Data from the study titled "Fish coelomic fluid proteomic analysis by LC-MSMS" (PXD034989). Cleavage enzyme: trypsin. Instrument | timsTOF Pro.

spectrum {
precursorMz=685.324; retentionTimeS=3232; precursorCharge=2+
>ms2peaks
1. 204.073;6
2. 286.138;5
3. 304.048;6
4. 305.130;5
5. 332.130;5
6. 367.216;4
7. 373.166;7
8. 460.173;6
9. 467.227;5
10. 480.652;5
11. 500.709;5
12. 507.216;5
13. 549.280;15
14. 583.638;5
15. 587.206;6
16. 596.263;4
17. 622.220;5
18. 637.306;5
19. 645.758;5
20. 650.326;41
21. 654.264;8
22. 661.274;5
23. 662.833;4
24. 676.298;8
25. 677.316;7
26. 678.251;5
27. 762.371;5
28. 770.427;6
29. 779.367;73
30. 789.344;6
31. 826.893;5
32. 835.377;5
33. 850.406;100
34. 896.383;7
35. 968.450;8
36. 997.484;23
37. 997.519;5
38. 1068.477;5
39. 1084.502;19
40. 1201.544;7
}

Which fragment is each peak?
{"549.28": "y4", "650.33": "y5", "779.37": "y6", "850.41": "y7", "997.48": "y8", "1084.50": "y9", "286.14": "b3", "373.17": "b4"}

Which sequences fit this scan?
GLDSFAETTC(+57.02)IR
Probability correct: 0.99

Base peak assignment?
The ion y7 gives the peak at m/z 850.406; it corresponds to the last 7 residues (AETTCIR), charge 1+.

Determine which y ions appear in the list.
y4, y5, y6, y7, y8 and y9.

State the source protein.
Metalloendopeptidase (A0A8C7QFJ0, Oncorhynchus mykiss), residues 113 to 124 (not unique: other genes encoding it, 17).